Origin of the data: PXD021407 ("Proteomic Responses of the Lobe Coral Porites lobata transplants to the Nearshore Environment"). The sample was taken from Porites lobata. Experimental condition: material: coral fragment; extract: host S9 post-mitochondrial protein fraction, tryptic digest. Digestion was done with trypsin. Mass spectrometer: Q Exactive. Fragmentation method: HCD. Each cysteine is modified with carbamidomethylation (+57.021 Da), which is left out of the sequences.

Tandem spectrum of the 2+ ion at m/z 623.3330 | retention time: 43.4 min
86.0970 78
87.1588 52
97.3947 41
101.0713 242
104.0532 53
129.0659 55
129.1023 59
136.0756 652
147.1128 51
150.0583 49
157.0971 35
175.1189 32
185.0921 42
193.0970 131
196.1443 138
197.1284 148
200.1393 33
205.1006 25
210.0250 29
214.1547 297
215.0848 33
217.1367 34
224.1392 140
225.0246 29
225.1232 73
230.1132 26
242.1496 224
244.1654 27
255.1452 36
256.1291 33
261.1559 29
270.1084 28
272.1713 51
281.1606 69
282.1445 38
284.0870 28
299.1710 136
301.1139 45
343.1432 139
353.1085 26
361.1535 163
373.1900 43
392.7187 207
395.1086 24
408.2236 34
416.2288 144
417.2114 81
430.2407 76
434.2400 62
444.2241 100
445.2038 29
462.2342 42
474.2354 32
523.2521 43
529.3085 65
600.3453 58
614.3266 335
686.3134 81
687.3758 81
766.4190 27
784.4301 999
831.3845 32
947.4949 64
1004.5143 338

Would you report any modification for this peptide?
No modification to report.

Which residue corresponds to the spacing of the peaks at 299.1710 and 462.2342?
For a gap of 163.0632, the match is tyrosine (Y), with residue mass 163.0633.

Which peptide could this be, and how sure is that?
  QLGYPSAVSAPR (99%)

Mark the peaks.
mz,ion
784.4301,y8
136.0756,Imm-Y
1004.5143,y10
614.3266,parent-H2O^2+
214.1547,a2
101.0713,a1
242.1496,b2
392.7187,y8^2+
224.1392,b2-H2O
299.1710,b3
444.2241,b4-H2O
687.3758,y7
86.0970,Imm-L/I
430.2407,y4
225.1232,b2-NH3
281.1606,b3-H2O
529.3085,y5
947.4949,y9
434.2400,a4
600.3453,y6
272.1713,y2
462.2342,b4
185.0921,PS internal
282.1445,b3-NH3
255.1452,y2-NH3
157.0971,PS-CO internal
256.1291,PSA internal
175.1189,y1
445.2038,b4-NH3
766.4190,y8-H2O

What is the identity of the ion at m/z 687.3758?
m/z 687.3758 is labelled y7, which refers to the last 7 residues (SAVSAPR), charge 1+.

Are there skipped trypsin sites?
No site was missed.

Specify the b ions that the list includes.
b2, b3 and b4.

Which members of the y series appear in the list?
y1, y2, y4, y5, y6, y7, y8, y9 and y10.